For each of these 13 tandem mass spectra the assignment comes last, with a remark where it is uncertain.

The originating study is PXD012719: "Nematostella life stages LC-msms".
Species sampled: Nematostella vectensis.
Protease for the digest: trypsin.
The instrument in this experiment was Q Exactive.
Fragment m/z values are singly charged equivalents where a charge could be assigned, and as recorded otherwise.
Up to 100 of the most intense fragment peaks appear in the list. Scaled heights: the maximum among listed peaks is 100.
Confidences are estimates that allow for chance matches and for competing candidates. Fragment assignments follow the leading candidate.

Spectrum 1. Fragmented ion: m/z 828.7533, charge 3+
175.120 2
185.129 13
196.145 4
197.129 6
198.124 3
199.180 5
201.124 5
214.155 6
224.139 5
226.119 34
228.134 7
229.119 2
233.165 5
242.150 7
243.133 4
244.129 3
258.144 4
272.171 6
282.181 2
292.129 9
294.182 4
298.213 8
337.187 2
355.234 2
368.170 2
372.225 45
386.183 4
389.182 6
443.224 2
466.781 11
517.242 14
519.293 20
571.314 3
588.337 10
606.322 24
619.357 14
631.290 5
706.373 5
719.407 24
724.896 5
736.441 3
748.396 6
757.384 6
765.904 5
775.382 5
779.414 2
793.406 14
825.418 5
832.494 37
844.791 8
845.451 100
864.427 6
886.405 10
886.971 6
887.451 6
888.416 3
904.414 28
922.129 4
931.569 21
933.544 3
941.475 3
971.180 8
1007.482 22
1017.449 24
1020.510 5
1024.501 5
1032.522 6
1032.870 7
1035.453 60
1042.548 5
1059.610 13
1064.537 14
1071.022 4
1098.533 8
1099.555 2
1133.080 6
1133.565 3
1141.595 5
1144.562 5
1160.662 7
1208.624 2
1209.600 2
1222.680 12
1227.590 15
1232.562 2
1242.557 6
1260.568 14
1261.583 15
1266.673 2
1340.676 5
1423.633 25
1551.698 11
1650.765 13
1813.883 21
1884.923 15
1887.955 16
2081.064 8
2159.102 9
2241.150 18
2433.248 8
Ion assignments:
mz,ion
372.225,y3
519.293,y4
606.322,y5
719.407,y6
832.494,y7
931.569,y8
1059.610,y9
1222.680,y10
1141.595,y19++
775.382,b7
904.414,b8
1035.453,b9
1260.568,b11
1423.633,b12
1551.698,b13
1650.765,b14
258.144,y2-NH3
845.451,y14-H2O++
1133.080,y19-NH3++
886.405,b8-H2O
1017.449,b9-H2O
1242.557,b11-H2O
198.124,int PQ-CO
201.124,int LS
226.119,int PQ
228.134,int QV
229.119,int VE
292.129,int QY
389.182,int PQY
517.242,int PQYQ
Rank 1: EAGFDRVEMPQYQVLLSFPQK with an M+2 precursor
Certainty: 99%
Other contenders: none in contention
Modified residues: none | Calculated mass: 2481.2362 Da | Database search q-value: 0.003 | Organism: Nematostella vectensis | Observed mass: 2483.238 Da (M+2 peak) | Residues the ladder does not order: E1-A2, G3-V7, P10-Q11, P19-K21

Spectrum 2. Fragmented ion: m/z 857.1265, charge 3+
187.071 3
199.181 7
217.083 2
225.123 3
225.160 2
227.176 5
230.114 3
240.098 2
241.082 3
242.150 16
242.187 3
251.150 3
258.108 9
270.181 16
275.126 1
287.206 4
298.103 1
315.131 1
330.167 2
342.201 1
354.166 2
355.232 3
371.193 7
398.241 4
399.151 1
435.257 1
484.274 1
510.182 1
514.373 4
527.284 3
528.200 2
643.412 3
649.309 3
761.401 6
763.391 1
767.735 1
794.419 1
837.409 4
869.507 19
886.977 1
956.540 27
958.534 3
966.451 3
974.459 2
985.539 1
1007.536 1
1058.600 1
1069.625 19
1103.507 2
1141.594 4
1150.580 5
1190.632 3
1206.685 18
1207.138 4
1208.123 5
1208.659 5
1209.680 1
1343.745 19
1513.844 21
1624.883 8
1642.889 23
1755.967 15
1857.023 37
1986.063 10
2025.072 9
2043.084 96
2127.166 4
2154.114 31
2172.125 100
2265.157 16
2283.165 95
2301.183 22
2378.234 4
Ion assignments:
mz,ion
514.373,y4
643.412,y5
869.507,y7
435.257,y7++
956.540,y8
1069.625,y9
1206.685,y10
1343.745,y11
1513.844,y13
1642.889,y14
1755.967,y15
1857.023,y16
1986.063,y17
2043.084,y18
2172.125,y19
1207.138,y21++
270.181,b2
398.241,b3
527.284,b4
1141.594,b20++
1624.883,y14-H2O
2025.072,y18-H2O
2154.114,y19-H2O
2283.165,y20-NH3
2378.234,b21-NH3
242.187,a2
187.071,int EG
199.181,int LL-CO
227.176,int LL
230.114,int QE-CO
240.098,int QE-H2O
242.150,int LQ
251.150,int LH
258.108,int QE
275.126,int HH
315.131,int QEG
371.193,int LQE
Rank 1: (carb)-LLQEGETIEGLHHLSPEELLLR
Certainty: 85%
Other contenders: anything else (prob. 15%)
Modified residues: carbamylation on the N-terminus | Calculated mass: 2568.3548 Da | Error: +1.1 ppm | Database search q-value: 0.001 | Organism: Nematostella vectensis | Observed mass: 2568.358 Da | Residues the ladder does not order: G10-L11, P16-E17, L21-R22

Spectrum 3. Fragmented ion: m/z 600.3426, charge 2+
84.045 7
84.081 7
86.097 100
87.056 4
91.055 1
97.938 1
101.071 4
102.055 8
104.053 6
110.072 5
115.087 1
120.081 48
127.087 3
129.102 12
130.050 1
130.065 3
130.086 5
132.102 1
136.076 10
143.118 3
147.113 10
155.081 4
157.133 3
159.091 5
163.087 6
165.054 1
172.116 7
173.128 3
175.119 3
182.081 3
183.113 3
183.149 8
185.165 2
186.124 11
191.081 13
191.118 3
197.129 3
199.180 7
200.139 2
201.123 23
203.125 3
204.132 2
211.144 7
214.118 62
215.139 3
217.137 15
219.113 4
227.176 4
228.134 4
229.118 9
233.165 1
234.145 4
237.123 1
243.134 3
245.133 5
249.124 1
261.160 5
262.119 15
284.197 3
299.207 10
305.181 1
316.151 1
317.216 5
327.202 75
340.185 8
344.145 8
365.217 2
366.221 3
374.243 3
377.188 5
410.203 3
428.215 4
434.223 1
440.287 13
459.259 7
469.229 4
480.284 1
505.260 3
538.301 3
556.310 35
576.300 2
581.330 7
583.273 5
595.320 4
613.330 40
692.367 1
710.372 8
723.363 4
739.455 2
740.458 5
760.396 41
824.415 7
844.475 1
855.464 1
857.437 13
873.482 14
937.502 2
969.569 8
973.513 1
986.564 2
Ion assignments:
mz,ion
147.113,y1
204.132,y2
305.181,y3
459.259,y5
556.310,y6
613.330,y7
760.396,y8
873.482,y9
986.564,y10
214.118,b2
327.202,b3
440.287,b4
129.102,y1-H2O
130.086,y1-NH3
538.301,y6-H2O
595.320,y7-H2O
855.464,y9-H2O
87.056,a1
186.124,a2
299.207,a3
127.087,int GP-CO
155.081,int GP
199.180,int LL-CO
227.176,int LL
233.165,int LF-CO
261.160,int LF
374.243,int LLF
410.203,int PPGTG
84.081,Imm-K-NH3
86.097,Imm-L/I
120.081,Imm-F
Rank 1: (cam)-GVLLFGPPGTGK
Certainty: 75%
Other contenders: anything else (prob. 25%)
Observed mass: 1198.671 Da

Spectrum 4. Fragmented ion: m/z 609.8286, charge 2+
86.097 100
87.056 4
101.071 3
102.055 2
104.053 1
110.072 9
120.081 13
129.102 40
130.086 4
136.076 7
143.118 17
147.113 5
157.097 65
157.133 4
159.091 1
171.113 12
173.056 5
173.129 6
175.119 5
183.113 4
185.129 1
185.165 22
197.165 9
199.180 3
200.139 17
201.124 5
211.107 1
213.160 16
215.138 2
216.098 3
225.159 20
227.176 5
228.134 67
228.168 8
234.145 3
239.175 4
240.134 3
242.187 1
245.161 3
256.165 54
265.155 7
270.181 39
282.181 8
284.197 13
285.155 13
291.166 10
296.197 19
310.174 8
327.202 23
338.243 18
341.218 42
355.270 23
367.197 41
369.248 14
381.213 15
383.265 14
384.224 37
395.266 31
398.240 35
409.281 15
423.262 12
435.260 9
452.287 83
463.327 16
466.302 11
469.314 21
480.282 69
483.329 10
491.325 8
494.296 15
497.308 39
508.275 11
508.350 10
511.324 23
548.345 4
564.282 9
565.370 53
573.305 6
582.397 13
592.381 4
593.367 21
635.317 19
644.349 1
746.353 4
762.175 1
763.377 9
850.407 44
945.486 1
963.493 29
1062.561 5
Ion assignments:
mz,ion
147.113,y1
234.145,y2
291.166,y3
564.282,y5
635.317,y6
763.377,y7
850.407,y8
963.493,y9
1062.561,y10
157.097,b1
256.165,b2
369.248,b3
130.086,y1-NH3
746.353,y7-NH3
945.486,y9-H2O
129.102,a1
228.168,a2
86.097,Imm-L/I
101.071,Imm-Q
Rank 1: (carb)-LVLSQAC(cam)LGSK
Certainty: 85%
Other contenders: anything else (prob. 15%)
Modified residues: carbamylation on the N-terminus and carbamidomethylation on C7 | Calculated mass: 1217.6438 Da | Error: -1.0 ppm | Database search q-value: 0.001 | Organism: Nematostella vectensis | Observed mass: 1217.643 Da | Residues the ladder does not order: C7-L8

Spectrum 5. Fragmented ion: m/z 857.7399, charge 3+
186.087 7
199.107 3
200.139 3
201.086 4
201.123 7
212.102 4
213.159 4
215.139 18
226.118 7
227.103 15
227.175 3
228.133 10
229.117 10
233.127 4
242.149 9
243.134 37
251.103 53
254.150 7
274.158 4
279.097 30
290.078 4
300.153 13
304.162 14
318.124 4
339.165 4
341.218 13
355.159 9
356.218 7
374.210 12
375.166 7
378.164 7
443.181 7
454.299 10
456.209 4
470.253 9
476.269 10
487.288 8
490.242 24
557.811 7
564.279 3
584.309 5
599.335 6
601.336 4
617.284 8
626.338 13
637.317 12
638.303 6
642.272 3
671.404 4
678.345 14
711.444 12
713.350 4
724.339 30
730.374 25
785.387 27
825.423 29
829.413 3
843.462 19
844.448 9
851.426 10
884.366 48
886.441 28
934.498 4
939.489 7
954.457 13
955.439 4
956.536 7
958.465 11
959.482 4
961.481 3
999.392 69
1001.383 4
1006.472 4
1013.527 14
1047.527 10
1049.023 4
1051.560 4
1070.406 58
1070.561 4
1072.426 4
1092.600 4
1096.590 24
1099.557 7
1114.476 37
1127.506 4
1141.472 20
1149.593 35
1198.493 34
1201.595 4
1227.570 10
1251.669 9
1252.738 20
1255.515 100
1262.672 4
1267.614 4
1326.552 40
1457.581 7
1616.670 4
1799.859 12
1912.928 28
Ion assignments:
mz,ion
304.162,y2
490.242,y3
637.317,y4
724.339,y5
884.366,y6
999.392,y7
1141.472,y9
1198.493,y10
1255.515,y11
1326.552,y12
1457.581,y13
243.134,b2
356.218,b3
470.253,b4
730.374,b6
843.462,b7
956.536,b8
713.350,b6-NH3
1096.590,b10-H2O
215.139,a2
186.087,int AGG
200.139,int IN-CO
212.102,int NP
227.175,int LL
228.133,int IN
374.210,int PYL
375.166,int NPY
487.288,int PYLL
Rank 1: IEINPYLLGTMAGGAADC(cam)SFWER
Certainty: 99%
Other contenders: none in contention
Modified residues: carbamidomethylation on C18 | Calculated mass: 2570.1934 Da | Error: +1.7 ppm | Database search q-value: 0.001 | Organism: Nematostella vectensis | Observed mass: 2570.198 Da | Residues the ladder does not order: I1-E2, P5-Y6, G9-T10, E22-R23

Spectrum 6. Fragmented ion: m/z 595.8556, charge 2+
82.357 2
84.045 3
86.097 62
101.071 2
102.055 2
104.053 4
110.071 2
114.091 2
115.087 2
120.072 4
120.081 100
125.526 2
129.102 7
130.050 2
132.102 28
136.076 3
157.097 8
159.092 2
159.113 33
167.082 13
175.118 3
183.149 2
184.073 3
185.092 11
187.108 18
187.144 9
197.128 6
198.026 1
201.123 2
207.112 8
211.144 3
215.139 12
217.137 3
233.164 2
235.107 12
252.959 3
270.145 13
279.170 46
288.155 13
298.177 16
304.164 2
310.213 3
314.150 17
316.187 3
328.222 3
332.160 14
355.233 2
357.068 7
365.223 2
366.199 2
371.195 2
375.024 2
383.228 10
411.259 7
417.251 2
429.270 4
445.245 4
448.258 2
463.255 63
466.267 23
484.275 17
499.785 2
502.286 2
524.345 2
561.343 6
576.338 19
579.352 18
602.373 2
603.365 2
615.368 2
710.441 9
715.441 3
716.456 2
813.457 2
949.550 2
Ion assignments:
mz,ion
132.102,y1
279.170,y2
366.199,y3
463.255,y4
576.338,y5
187.108,b2
288.155,b3
502.286,b5
615.368,b6
114.091,y1-H2O
445.245,y4-H2O
270.145,b3-H2O
383.228,b4-H2O
484.275,b5-H2O
710.441,b7-H2O
159.113,a2
157.097,int PS-CO
167.082,int PS-H2O
183.149,int IP-CO
185.092,int PS
187.144,int TL-CO
197.128,int TL-H2O
201.123,int VT
207.112,int SF-CO
211.144,int IP
215.139,int TL
235.107,int SF
298.177,int IPS
310.213,int LTI-H2O
314.150,int PSF-H2O
316.187,int TLT
328.222,int LTI
332.160,int PSF
411.259,int IIPS
429.270,int TLTI
86.097,Imm-L/I
120.081,Imm-F
Rank 1: SVTLTIIPSFI
Certainty: 99%
Other contenders: none in contention
Modified residues: none | Calculated mass: 1189.6958 Da | Error: +0.7 ppm | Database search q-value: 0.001 | Organism: Nematostella vectensis | Observed mass: 1189.697 Da | Residues the ladder does not order: S1-V2, L4-T5

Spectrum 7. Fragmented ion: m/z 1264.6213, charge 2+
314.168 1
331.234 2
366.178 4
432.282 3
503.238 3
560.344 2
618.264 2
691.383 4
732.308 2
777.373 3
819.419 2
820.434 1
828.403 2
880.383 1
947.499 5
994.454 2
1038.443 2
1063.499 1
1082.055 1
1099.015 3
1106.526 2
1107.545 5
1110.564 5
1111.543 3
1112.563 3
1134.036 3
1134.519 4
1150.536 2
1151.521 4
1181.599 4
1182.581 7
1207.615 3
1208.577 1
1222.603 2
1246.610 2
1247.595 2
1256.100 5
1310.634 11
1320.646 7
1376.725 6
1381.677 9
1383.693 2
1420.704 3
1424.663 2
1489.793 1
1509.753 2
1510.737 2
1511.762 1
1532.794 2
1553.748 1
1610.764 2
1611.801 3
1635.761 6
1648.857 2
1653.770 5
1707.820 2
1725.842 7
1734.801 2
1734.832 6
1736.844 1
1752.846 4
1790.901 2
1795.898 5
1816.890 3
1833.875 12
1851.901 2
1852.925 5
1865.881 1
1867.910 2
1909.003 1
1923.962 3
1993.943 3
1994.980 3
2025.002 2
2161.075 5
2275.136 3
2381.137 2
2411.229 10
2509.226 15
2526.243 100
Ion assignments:
mz,ion
331.234,y3
777.373,y7
1106.526,y10
366.178,b3
503.238,b4
618.264,b5
732.308,b6
1150.536,b10
1320.646,b12
1532.794,b14
Rank 1: DHLHDNFSALGLVLTDDEMAAIK with an M+3 precursor
Certainty: 80%
Other contenders: anything else (prob. 20%)
Observed mass: 2527.228 Da (M+3 peak)

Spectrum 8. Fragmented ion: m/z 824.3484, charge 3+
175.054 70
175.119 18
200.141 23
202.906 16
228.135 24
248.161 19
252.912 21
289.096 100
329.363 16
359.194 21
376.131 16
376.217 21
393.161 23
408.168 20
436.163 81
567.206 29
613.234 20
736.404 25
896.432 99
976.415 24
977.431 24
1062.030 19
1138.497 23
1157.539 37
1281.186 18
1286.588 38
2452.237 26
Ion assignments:
mz,ion
248.161,y2
376.217,y3
736.404,y6
896.432,y7
1157.539,y9
1286.588,y10
175.054,b1
289.096,b2
436.163,b3
567.206,b4
359.194,y3-NH3
408.168,a3
200.141,int NI-CO
228.135,int NI
393.161,int NFM
Rank 1: (carb)-MNFMMMENIENFC(cam)NFVQTK
Certainty: 90%
Other contenders: none in contention
Modified residues: carbamylation on the N-terminus and carbamidomethylation on C13 | Calculated mass: 2470.0248 Da | Error: -0.6 ppm | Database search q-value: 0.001 | Observed mass: 2470.023 Da | Residues the ladder does not order: M5-I9, N11-F12, N14-V16, T18-K19

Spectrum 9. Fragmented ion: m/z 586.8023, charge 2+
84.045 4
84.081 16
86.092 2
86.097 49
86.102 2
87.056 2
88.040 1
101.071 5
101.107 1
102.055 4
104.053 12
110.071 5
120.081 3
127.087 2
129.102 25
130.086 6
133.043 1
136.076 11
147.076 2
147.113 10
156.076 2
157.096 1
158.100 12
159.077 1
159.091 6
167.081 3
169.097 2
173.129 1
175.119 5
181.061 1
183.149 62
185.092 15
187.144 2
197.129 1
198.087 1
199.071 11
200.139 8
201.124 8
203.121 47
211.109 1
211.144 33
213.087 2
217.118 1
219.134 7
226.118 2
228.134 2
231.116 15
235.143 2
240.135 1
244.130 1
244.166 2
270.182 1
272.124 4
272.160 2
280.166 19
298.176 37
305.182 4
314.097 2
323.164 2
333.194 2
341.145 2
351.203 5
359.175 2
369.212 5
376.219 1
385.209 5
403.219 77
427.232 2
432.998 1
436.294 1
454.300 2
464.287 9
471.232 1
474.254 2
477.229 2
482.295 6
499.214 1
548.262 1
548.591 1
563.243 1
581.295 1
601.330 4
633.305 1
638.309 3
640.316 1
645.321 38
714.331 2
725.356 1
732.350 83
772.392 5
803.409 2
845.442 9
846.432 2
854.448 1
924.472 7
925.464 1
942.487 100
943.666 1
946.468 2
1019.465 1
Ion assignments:
mz,ion
147.113,y1
305.182,y3
477.229,y5
548.262,y6
645.321,y7
323.164,y7++
732.350,y8
845.442,y9
942.487,y10
231.116,b2
129.102,y1-H2O
130.086,y1-NH3
217.118,y2-NH3
924.472,y10-H2O
925.464,y10-NH3
203.121,a2
157.096,int SP-CO
159.077,int AS
167.081,int SP-H2O
169.097,int PA
173.129,int IS-CO
183.149,int PI-CO
185.092,int SP
197.129,int VP
201.124,int IS
211.144,int PI
226.118,int PAG
280.166,int PIS-H2O
298.176,int PIS
341.145,int PAGD
369.212,int ISPA
499.214,int PAGDAS
84.081,Imm-K-NH3
86.097,Imm-L/I
88.040,Imm-D
101.107,Imm-K
104.053,Imm-M
Rank 1: MVPISPAGDASK
Certainty: 99%
Other contenders: none in contention
Modified residues: none | Calculated mass: 1171.5907 Da | Error: -0.6 ppm | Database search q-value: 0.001 | Organism: Nematostella vectensis | Observed mass: 1171.590 Da | Residues the ladder does not order: M1-V2, G8-D9, A10-S11

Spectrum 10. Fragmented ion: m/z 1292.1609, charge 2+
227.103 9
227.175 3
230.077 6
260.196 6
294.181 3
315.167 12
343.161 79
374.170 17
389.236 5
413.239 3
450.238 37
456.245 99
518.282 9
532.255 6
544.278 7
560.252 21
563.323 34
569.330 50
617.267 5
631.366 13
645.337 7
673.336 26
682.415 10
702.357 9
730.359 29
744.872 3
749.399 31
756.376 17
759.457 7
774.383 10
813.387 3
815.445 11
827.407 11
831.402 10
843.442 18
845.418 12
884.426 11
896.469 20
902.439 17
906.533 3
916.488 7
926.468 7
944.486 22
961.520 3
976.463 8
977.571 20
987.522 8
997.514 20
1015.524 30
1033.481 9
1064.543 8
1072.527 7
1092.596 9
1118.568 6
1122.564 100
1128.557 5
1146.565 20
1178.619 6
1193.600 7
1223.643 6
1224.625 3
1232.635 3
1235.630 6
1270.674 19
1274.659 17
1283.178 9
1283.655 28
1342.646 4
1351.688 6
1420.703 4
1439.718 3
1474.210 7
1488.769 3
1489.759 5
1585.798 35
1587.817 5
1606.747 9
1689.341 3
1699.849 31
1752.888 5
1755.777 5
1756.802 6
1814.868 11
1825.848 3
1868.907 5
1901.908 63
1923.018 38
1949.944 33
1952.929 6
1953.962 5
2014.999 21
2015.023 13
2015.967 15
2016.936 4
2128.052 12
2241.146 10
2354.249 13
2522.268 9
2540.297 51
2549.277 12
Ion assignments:
mz,ion
260.196,y2
389.236,y3
518.282,y4
631.366,y5
759.457,y6
906.533,y7
977.571,y8
1092.596,y9
1223.643,y10
1351.688,y11
1488.769,y12
744.872,y12++
1585.798,y13
1699.849,y14
1814.868,y15
1901.908,y16
2014.999,y17
2128.052,y18
1064.543,y18++
2241.146,y19
2354.249,y20
230.077,b2
343.161,b3
456.245,b4
569.330,b5
682.415,b6
1232.635,b11
1606.747,b14
1952.929,b17
315.167,a3
1283.178,precursor-H2O++
1283.655,precursor-NH3++
Rank 1: (carb)-ADLLIISDNPHQMDAFKLEEIK
Certainty: 85%
Other contenders: anything else (prob. 15%)
Modified residues: carbamylation on the N-terminus | Calculated mass: 2582.3050 Da | Error: +0.9 ppm | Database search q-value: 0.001 | Observed mass: 2582.307 Da | Residues the ladder does not order: A1-D2, I21-K22

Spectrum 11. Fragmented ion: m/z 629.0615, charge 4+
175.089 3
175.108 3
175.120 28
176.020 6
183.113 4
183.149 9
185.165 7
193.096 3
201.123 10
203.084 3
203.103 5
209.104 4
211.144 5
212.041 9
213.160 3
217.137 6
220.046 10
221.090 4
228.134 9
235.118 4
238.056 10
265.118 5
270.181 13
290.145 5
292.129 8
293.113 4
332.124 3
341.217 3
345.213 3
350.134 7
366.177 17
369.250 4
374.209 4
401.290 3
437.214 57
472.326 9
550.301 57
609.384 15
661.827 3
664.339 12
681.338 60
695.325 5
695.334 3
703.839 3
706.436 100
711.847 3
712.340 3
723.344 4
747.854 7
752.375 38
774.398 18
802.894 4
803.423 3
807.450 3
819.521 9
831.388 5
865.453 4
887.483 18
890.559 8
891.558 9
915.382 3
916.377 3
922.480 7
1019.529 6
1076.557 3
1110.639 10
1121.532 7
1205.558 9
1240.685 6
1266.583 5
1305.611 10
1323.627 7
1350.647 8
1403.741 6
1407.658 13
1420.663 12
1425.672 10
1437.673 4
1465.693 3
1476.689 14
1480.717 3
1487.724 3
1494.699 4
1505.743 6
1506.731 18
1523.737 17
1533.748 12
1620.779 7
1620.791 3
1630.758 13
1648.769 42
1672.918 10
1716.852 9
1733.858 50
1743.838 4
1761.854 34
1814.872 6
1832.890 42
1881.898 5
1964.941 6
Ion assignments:
mz,ion
175.120,y1
290.145,y2
550.301,y4
681.338,y5
752.375,y6
865.453,y7
922.480,y8
1019.529,y9
1076.557,y10
366.177,b3
437.214,b4
664.339,b6
1350.647,b11
1437.673,b12
1494.699,b13
747.854,b13++
1648.769,b15
1761.854,b16
1832.890,b17
1476.689,b13-H2O
1630.758,b15-H2O
1743.838,b16-H2O
1814.872,b17-H2O
201.123,a2
1620.779,a15
1733.858,a16
175.089,int AM-CO
203.084,int AM
209.104,int HA
228.134,int NI
265.118,int EY-CO
293.113,int EY
Rank 1: DLHANIKEEYHSGPGLAMLFDR
Certainty: 75%
Other contenders: anything else (prob. 25%)
Observed mass: 2512.217 Da

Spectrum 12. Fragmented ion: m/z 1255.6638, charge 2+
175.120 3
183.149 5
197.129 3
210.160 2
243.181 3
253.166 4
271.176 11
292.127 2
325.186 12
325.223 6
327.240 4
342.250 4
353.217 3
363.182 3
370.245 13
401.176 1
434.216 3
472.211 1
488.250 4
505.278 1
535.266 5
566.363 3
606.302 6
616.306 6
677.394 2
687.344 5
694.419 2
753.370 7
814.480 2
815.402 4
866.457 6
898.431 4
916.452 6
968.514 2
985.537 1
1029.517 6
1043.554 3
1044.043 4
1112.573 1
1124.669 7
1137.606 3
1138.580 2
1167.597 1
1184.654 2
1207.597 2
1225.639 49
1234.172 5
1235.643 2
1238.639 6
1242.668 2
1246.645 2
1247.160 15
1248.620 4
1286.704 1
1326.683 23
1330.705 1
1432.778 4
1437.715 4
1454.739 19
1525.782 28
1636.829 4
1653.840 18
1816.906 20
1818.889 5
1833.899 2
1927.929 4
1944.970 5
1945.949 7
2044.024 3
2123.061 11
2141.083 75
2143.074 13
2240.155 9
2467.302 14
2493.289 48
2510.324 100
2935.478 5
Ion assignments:
mz,ion
175.120,y1
363.182,y3
434.216,y4
535.266,y5
606.302,y6
753.370,y7
866.457,y8
1029.517,y9
1225.639,y11
1326.683,y12
1454.739,y13
1525.782,y14
1653.840,y15
1816.906,y16
1944.970,y17
2044.024,y18
2141.083,y19
2240.155,y20
271.176,b2
370.245,b3
566.363,b5
694.419,b6
985.537,b8
1184.654,b10
1437.715,y13-NH3
1636.829,y15-NH3
1927.929,y17-NH3
2123.061,y19-H2O
253.166,b2-H2O
353.217,b3-NH3
677.394,b6-NH3
968.514,b8-NH3
243.181,a2
342.250,a3
1246.645,precursor-H2O++
1247.160,precursor-NH3++
2510.324,precursor
197.129,int VP
292.127,int QY
325.186,int PVQ
488.250,int PVQY
616.306,int PVQYQ
687.344,int PVQYQA
Rank 1: (carb)-KVVPVQYQAQTPVYLFATAGMR
Certainty: 75%
Other contenders: K(carb)VVPVQYQAQTPVYLFATAGMR (prob. 10%)
Localization is not certain.
Organism: Nematostella vectensis | Observed mass: 2509.313 Da

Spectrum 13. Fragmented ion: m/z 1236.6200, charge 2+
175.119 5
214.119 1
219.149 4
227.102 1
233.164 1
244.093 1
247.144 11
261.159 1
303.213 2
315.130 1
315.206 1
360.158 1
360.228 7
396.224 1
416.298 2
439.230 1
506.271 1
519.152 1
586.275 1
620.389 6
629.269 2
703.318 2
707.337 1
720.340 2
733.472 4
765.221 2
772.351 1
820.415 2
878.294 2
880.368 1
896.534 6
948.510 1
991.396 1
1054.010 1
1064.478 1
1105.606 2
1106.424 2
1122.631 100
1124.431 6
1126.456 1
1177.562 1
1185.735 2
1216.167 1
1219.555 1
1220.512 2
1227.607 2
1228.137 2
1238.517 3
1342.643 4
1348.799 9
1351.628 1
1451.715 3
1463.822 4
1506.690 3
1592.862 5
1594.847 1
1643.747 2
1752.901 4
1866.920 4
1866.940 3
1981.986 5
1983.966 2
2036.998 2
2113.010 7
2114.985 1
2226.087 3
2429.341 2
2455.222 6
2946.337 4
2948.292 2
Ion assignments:
mz,ion
620.389,y6
733.472,y7
896.534,y8
1122.631,y10
1348.799,y12
1463.822,y13
1592.862,y14
1752.901,y15
1866.940,y16
1981.986,y17
2113.010,y18
2226.087,y19
247.144,b2
360.228,b3
720.340,b6
880.368,b7
1124.431,b9
1105.606,y10-NH3
703.318,b6-NH3
991.396,b8-H2O
1106.424,b9-H2O
1220.512,b10-NH3
219.149,a2
1227.607,precursor-H2O++
227.102,int PE
233.164,int FI-CO
261.159,int FI
360.158,int IMD
519.152,int DNC(cam)E
Rank 1: VFIMDNC(cam)EDLIPEYLGFIKGV
Certainty: 90%
Other contenders: none in contention
Modified residues: carbamidomethylation on C7 | Calculated mass: 2471.2117 Da | Error: +5.6 ppm | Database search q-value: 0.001 | Observed mass: 2471.225 Da | Residues the ladder does not order: V1-F2, P12-E13, G16-V21